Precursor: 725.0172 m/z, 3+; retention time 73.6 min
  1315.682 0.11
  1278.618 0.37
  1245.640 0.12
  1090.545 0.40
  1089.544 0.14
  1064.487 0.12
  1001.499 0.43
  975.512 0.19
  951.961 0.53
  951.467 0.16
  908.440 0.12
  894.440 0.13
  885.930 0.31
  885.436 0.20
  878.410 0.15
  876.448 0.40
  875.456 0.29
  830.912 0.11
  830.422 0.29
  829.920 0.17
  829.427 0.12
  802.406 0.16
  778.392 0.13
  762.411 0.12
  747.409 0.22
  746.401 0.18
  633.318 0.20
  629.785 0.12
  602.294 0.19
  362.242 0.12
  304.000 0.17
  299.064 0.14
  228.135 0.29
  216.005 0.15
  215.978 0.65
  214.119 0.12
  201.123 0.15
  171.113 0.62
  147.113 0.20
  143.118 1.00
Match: PTSENRDESELLTVPDGWK - toss-up, 60%
Precursor neutral mass: 2172.030 Da
Assigned peaks:
  1315.682 0.11 = none
  1278.618 0.37 = none
  1245.640 0.12 = none
  1090.545 0.40 = none
  1089.544 0.14 = none
  1064.487 0.12 = none
  1001.499 0.43 = none
  975.512 0.19 = none
  951.961 0.53 = none
  951.467 0.16 = none
  908.440 0.12 = none
  894.440 0.13 = none
  885.930 0.31 = none
  885.436 0.20 = none
  878.410 0.15 = none
  876.448 0.40 = none
  875.456 0.29 = none
  830.912 0.11 = none
  830.422 0.29 = none
  829.920 0.17 = none
  829.427 0.12 = none
  802.406 0.16 = y7
  778.392 0.13 = none
  762.411 0.12 = none
  747.409 0.22 = none
  746.401 0.18 = none
  633.318 0.20 = none
  629.785 0.12 = b11(2+)
  602.294 0.19 = y5
  362.242 0.12 = none
  304.000 0.17 = none
  299.064 0.14 = none
  228.135 0.29 = none
  216.005 0.15 = none
  215.978 0.65 = none
  214.119 0.12 = none
  201.123 0.15 = none
  171.113 0.62 = a2
  147.113 0.20 = y1
  143.118 1.00 = none

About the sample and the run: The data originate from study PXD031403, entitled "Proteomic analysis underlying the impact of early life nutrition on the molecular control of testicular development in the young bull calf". Source species: Bos taurus. Holstein bull calves were fed a high or moderate plane of nutrition for the first 12 weeks of life. Testes parenchyma proteomes were compared to see how early life nutrition affects testicular development. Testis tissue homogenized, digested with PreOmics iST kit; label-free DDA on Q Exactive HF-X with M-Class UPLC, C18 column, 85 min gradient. Sample conditions: material: testes parenchyma. Proteolysis: trypsin. Spectra were acquired by HCD fragmentation.